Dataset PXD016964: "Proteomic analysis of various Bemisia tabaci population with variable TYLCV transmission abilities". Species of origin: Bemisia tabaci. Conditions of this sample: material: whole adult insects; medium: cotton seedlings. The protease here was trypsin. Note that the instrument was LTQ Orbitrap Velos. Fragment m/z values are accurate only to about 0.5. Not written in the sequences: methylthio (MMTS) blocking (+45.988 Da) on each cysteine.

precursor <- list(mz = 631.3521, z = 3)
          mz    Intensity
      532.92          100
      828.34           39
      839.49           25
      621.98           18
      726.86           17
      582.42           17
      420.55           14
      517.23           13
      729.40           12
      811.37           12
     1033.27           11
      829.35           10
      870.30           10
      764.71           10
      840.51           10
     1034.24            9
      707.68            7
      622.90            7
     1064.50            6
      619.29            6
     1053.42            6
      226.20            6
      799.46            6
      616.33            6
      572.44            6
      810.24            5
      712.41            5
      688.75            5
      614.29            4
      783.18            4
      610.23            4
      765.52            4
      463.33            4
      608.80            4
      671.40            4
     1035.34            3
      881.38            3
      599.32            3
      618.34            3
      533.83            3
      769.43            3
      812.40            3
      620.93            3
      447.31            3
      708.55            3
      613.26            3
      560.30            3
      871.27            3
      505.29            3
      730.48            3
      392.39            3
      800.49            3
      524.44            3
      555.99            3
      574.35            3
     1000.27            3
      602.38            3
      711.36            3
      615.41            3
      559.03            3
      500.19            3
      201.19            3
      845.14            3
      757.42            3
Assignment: SGENEVLVPQPAVGVVIGK (0.90)
Molecular formula: C84H142N22O27
Mass error: -3.7 ppm
Cleavages seen: 7 of 18
Residues the ladder does not order: S1-E5, P9-Q10, P11-A12, G14-K19
Peak identities: y9++ = 420.55, b5-NH3 = 500.19, b5 = 517.23, y11++ = 532.92, y6 = 572.44, y12++ = 582.42, b6 = 616.33, y7 = 671.40, b7-H2O = 711.36, b7 = 729.40, b7 iso1 = 730.48, b8-NH3 = 811.37, b8-NH3 iso1 = 812.40, b8 = 828.34, b8 iso1 = 829.35, y9 = 839.49, y9 iso1 = 840.51, b10 = 1053.42, y11 = 1064.50